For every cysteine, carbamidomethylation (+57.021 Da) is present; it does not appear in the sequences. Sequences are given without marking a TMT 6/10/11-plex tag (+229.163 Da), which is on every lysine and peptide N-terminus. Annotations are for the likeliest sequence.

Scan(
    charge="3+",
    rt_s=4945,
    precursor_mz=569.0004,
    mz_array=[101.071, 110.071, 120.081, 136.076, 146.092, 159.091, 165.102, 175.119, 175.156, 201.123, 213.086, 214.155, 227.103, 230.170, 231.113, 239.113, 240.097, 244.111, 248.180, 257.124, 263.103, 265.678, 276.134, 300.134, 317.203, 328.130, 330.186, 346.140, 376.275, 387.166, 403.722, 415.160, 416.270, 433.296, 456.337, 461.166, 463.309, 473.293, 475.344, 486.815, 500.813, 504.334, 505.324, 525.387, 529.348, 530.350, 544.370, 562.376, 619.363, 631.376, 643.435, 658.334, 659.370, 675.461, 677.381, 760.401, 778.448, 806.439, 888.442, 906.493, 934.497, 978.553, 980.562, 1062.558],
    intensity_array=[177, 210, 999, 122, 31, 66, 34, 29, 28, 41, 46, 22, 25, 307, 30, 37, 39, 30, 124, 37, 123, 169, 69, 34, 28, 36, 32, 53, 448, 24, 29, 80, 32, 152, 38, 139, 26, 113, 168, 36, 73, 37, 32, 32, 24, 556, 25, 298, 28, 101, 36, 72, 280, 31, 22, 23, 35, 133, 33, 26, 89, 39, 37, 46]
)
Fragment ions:
376.28  y1 +K
433.30  y2 +G
530.35  y3 +P
265.68  y3^2
643.44  y4 +L
317.20  b1 +S
416.27  b2 +V
473.29  b3 +G
659.37  b4 +W
806.44  b5 +F
934.50  b6 +Q
1062.56  b7 +Q
631.38  a4
778.45  a5
257.12  int(QQ)
276.13  int(FQ)
101.07  immonium Q
120.08  immonium F
159.09  immonium W
230.17  intact tag
Proposed peptide: SVGWFQQLPGK
Chance of being right: 0.99
Formula: C75[13C]8H127N17[15N]2O19
Calculated mass: 1703.9765 Da
Precursor mass error: +1.7 ppm
Matched intensity: 61%
Backbone bonds with an ion: 10 of 10
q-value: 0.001
Order not shown by the fragments: none

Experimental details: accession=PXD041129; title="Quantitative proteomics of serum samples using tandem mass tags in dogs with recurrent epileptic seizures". The sample material stems from Canis lupus. Recorded for this sample: material: serum. The protease used was trypsin. Measured on Q Exactive.